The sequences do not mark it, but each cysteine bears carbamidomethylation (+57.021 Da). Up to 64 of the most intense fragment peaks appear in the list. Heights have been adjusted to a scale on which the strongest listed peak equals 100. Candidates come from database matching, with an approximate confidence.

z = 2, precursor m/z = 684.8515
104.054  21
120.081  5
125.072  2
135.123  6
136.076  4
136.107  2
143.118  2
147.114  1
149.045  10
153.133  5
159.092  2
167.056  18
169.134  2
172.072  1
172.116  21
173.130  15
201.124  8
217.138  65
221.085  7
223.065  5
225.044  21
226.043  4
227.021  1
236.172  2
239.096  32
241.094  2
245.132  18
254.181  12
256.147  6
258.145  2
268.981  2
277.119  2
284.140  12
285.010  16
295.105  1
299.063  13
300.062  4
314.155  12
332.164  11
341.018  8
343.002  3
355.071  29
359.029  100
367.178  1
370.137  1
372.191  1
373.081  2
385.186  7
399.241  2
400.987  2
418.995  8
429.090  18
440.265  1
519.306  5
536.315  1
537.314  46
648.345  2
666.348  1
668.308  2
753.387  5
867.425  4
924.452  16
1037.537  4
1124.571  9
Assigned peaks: 153.133 = y1+; 254.181 = y2+; 440.265 = y3+; 537.314 = y4+; 753.387 = y6+; 867.425 = y7+; 924.452 = y8+; 1037.537 = y9+; 1124.571 = y10+; 245.132 = b2+; 332.164 = b3+; 135.123 = y1-H2O+; 136.107 = y1-NH3+; 236.172 = y2-H2O+; 519.306 = y4-H2O+; 648.345 = y5-H2O+; 314.155 = b3-H2O+; 217.138 = a2+; 258.145 = int(SLG); 367.178 = int(PWT-H2O); 372.191 = int(SLGN); 385.186 = int(PWT); 104.054 = M immonium; 159.092 = W immonium
Best candidate: MLSLGNSEPWTK[Label:13C(6)]
Conf.: confident, 99%
Calculated mass: 1367.6851 Da | Backbone bonds with an ion: 9 of 11 | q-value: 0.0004 | Protein's organism: Mus musculus

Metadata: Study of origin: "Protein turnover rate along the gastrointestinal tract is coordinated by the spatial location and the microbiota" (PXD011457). Taxonomy: Mus musculus. Proteolytic enzyme: trypsin. Fragmentation type: HCD.